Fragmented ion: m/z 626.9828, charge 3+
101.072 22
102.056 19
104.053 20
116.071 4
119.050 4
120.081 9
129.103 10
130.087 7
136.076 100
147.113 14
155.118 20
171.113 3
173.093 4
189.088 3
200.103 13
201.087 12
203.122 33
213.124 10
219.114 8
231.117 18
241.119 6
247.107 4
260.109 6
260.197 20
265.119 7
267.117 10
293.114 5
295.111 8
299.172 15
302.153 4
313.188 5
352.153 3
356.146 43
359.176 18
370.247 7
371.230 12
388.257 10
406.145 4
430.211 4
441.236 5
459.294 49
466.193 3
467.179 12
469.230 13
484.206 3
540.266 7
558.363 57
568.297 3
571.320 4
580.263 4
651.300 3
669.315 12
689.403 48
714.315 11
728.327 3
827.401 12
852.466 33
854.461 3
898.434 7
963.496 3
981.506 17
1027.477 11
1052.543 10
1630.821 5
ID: VMQPE[+14.0157]DLAEYMVAQLK
Probability correct: 60%
Also possible: VMQPED[+14.0157]LAEYMVAQLK 30%
Too few site-determining ions to place the modification firmly.
Protein's organism: Bacillus subtilis
Matched peaks (top candidate):
101.072 22 imm. Q
102.056 19 imm. E
104.053 20 imm. M
116.071 4 n/a
119.050 4 n/a
120.081 9 n/a
129.103 10 y1-18
130.087 7 y1-17
136.076 100 imm. Y
147.113 14 y1
155.118 20 n/a
171.113 3 int VA
173.093 4 int AE-28
189.088 3 n/a
200.103 13 int AQ
201.087 12 int AE
203.122 33 a2
213.124 10 int PE[+14.0157]-28
219.114 8 n/a
231.117 18 b2
241.119 6 int PE[+14.0157]
247.107 4 n/a
260.109 6 int MQ
260.197 20 y2
265.119 7 int EY-28
267.117 10 int YM-28
293.114 5 int EY
295.111 8 int YM
299.172 15 int VAQ
302.153 4 int MVA
313.188 5 int AQL
352.153 3 n/a
356.146 43 int PE[+14.0157]D
359.176 18 b3
370.247 7 y3-18
371.230 12 y3-17
388.257 10 y3
406.145 4 n/a
430.211 4 int MVAQ
441.236 5 n/a
459.294 49 y4
466.193 3 n/a
467.179 12 n/a
469.230 13 int PE[+14.0157]DL
484.206 3 int QPE[+14.0157]D
540.266 7 int PE[+14.0157]DLA
558.363 57 y5
568.297 3 n/a
571.320 4 n/a
580.263 4 n/a
651.300 3 n/a
669.315 12 int PE[+14.0157]DLAE
689.403 48 y6
714.315 11 b6
728.327 3 n/a
827.401 12 b7
852.466 33 y7
854.461 3 n/a
898.434 7 b8
963.496 3 y8-18
981.506 17 y8
1027.477 11 b9
1052.543 10 y9
1630.821 5 y14-18

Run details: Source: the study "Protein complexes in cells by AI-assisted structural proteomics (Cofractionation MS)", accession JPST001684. The sample comes from Bacillus subtilis subsp. subtilis str. 168. Recorded for this sample: strain: 168. Protein digestion was performed with trypsin. Run on Q Exactive.